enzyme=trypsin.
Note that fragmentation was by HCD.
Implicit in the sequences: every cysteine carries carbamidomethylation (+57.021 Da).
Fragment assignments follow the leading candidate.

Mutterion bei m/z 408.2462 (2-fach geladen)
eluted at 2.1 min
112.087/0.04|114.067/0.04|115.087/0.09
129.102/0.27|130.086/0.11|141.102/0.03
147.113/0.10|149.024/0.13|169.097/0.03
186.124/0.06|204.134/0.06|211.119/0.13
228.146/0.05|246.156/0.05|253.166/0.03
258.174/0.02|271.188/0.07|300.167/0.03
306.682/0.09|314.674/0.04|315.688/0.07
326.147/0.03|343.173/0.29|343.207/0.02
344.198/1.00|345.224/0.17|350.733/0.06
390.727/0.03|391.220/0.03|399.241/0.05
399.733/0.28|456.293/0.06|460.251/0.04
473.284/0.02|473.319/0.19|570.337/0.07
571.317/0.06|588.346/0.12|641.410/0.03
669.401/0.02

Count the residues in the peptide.
7 amino acid residues.

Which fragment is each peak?
* 112.087 = imm. R-NH3
* 129.102 = y1-H2O
* 130.086 = y1-NH3
* 147.113 = y1
* 186.124 = y2-H2O
* 204.134 = y2
* 211.119 = b2-NH3
* 228.146 = b2
* 306.682 = b5 2+
* 326.147 = b3-NH3
* 343.173 = b3
* 343.207 = y3-NH3
* 399.241 = precursor-H2O 2+
* 399.733 = precursor-NH3 2+
* 456.293 = y4-NH3
* 473.319 = y4
* 570.337 = y5-H2O
* 571.317 = y5-NH3
* 588.346 = y5

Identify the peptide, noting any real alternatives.
ARDLRGK
Certainty: very high, 98%
Not ruled out: -